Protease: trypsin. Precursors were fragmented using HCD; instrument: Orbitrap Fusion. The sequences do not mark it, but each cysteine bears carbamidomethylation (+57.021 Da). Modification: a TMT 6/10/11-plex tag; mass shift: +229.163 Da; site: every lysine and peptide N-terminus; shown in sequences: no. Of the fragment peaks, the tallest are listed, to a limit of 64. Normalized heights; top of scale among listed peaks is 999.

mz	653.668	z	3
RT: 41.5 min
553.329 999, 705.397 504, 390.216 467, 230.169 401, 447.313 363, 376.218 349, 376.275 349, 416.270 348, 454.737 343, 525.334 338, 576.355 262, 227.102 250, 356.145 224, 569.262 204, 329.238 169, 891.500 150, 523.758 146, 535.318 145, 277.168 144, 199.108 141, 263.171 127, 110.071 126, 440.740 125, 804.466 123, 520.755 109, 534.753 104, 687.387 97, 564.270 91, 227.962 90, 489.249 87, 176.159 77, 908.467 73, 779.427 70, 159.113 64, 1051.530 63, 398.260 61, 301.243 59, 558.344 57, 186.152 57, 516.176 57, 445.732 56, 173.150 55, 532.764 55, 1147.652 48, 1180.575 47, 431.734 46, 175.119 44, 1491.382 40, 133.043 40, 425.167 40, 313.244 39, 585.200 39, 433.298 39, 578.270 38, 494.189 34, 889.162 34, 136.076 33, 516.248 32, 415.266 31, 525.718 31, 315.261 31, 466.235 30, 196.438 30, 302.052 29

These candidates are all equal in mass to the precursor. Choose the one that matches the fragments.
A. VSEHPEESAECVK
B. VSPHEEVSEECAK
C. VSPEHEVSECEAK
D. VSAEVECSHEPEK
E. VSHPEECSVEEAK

VSHPEECSVEEAK, option E.

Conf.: 99%
What each peak is:
m/z 110.07: imm. H
m/z 133.04: imm. C(cam)
m/z 199.11: internal PE-CO
m/z 227.10: internal PE
m/z 230.17: tag ion
m/z 277.17: b3++
m/z 301.24: a1
m/z 329.24: b1
m/z 356.15: internal PEE
m/z 376.28: y1
m/z 390.22: b5++
m/z 398.26: b2-H2O
m/z 416.27: b2
m/z 445.73: b6-H2O++
m/z 447.31: y2
m/z 454.74: b6++
m/z 516.18: internal PEEC
m/z 525.33: a3
m/z 534.75: b7++
m/z 535.32: b3-H2O
m/z 553.33: b3
m/z 558.34: y3-H2O
m/z 569.26: b8-H2O++
m/z 576.36: y3
m/z 578.27: b8++
m/z 687.39: y4-H2O
m/z 705.40: y4
m/z 779.43: b5
m/z 804.47: y5
m/z 891.50: y6
m/z 908.47: b6
m/z 1051.53: y7
m/z 1180.58: y8